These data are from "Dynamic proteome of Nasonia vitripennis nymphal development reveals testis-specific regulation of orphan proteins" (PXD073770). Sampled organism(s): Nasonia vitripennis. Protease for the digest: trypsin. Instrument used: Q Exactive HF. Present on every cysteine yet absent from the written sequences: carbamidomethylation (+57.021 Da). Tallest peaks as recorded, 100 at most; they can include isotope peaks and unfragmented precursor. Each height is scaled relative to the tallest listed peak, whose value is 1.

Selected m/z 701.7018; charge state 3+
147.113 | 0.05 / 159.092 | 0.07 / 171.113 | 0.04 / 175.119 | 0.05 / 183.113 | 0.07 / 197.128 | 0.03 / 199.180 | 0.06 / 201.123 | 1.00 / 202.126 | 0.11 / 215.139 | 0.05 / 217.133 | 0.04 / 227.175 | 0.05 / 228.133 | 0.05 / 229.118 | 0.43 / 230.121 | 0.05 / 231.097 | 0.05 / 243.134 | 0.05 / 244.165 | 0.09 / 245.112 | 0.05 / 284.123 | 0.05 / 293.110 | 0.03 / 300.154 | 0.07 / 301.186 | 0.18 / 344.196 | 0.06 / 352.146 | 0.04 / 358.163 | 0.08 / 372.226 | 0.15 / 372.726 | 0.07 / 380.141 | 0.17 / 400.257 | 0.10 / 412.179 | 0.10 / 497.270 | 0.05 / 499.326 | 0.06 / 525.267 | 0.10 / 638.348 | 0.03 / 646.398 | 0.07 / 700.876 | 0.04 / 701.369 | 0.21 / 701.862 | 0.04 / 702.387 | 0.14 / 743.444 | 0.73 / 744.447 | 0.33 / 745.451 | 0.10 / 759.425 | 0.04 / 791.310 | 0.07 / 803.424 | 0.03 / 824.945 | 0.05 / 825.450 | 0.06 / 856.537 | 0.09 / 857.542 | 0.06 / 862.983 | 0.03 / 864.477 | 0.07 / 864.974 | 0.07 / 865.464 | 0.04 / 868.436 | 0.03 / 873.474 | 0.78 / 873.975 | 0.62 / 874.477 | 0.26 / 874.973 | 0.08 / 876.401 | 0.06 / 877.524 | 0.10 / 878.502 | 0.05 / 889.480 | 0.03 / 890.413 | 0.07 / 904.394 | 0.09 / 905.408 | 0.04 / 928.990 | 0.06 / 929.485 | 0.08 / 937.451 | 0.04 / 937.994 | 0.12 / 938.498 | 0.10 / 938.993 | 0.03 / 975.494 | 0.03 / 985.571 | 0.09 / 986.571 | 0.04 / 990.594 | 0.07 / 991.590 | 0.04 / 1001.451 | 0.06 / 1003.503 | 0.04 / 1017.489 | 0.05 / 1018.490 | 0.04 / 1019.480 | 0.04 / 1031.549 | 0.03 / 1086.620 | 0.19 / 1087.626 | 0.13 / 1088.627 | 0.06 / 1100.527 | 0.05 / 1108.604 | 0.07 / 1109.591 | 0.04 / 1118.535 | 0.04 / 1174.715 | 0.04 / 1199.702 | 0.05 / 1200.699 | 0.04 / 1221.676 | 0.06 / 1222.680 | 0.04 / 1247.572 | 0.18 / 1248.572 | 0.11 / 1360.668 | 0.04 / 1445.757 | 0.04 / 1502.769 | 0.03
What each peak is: y1 at 147.113, int. LT-H2O at 197.128, int. IL-CO at 199.180, a2 at 201.123, a2 M+1 at 202.126, int. LT at 215.139, int. IL at 227.175, b2 at 229.118, b2 M+1 at 230.121, int. TE at 231.097, int. LE at 243.134, y2 at 244.165, int. EPG at 284.123, y3 at 301.186, int. PFV at 344.196, b3 at 358.163, y7++ at 372.226, y7++ M+1 at 372.726, y4 at 400.257, y5 at 499.326, y6 at 646.398, y7 at 743.444, y7 M+1 at 744.447, y7 M+2 at 745.451, b7 at 791.310, y15++ at 824.945, y15++ M+1 at 825.450, y8 at 856.537, y8 M+1 at 857.542, y16-H2O++ at 864.477, y16-H2O++ M+1 at 864.974, y16++ at 873.474, y16++ M+1 at 873.975, y16++ M+2 at 874.477, y16++ M+3 at 874.973, a8 at 876.401, b8 at 904.394, y17-H2O++ at 928.990, y17-NH3++ at 929.485, y17++ at 937.994, y17++ M+1 at 938.498, y17++ M+2 at 938.993, y9 at 985.571, y9 M+1 at 986.571, b9 at 1017.489, b9 M+1 at 1018.490, y10 at 1086.620, y10 M+1 at 1087.626, y10 M+2 at 1088.627, b10-H2O at 1100.527, b10 at 1118.535, y11 at 1199.702, y11 M+1 at 1200.699, b11 at 1247.572, b11 M+1 at 1248.572, b12 at 1360.668
Interpretation: DLEPGEQILTELPFVVGPK plus a sodium ion in place of a proton (+21.982 Da), site not determined
Confidence: 0.90
From protein: SET domain-containing protein (A0A7M7Q026); Species: Nasonia vitripennis